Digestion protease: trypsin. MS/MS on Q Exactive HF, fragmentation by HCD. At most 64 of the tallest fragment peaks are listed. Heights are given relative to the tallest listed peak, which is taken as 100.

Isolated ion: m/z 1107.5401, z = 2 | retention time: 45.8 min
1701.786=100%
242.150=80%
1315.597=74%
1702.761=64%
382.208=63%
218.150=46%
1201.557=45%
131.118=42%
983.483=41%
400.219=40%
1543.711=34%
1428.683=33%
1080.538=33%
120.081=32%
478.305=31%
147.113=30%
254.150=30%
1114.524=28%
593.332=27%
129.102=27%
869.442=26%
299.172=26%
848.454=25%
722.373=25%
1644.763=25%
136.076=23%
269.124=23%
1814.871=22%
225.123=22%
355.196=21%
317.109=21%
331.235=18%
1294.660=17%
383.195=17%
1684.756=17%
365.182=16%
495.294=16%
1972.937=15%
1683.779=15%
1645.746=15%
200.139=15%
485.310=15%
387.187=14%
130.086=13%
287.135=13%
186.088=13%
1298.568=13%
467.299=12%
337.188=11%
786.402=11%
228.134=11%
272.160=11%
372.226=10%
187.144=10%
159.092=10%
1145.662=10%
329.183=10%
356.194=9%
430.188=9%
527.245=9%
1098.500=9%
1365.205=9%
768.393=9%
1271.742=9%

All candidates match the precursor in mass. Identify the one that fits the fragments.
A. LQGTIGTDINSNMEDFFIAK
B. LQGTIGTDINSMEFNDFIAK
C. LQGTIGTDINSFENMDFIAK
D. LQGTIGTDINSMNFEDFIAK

Answer: D

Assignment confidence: 99%
Identified fragments:
mz,ion
120.081,immonium F
129.102,y(1)-H2O
130.086,y(1)-NH3
147.113,y(1)
186.088,int QG
200.139,y(2)-H2O
218.150,y(2)
225.123,b(2)-NH3
228.134,int IN
242.150,b(2)
254.150,int GTI-H2O
269.124,int QGT-H2O
272.160,int GTI
287.135,int QGT
299.172,b(3)
329.183,int GTIG
331.235,y(3)
372.226,a(4)
382.208,b(4)-H2O
383.195,b(4)-NH3
387.187,int IGTD
400.219,b(4)
478.305,y(4)
495.294,b(5)-H2O
593.332,y(5)
722.373,y(6)
768.393,b(8)-H2O
786.402,b(8)
869.442,y(7)
983.483,y(8)
1114.524,y(9)
1201.557,y(10)
1298.568,y(11)-NH3
1315.597,y(11)
1428.683,y(12)
1543.711,y(13)
1644.763,y(14)
1683.779,y(15)-H2O
1684.756,y(15)-NH3
1701.786,y(15)
1814.871,y(16)
1972.937,y(18)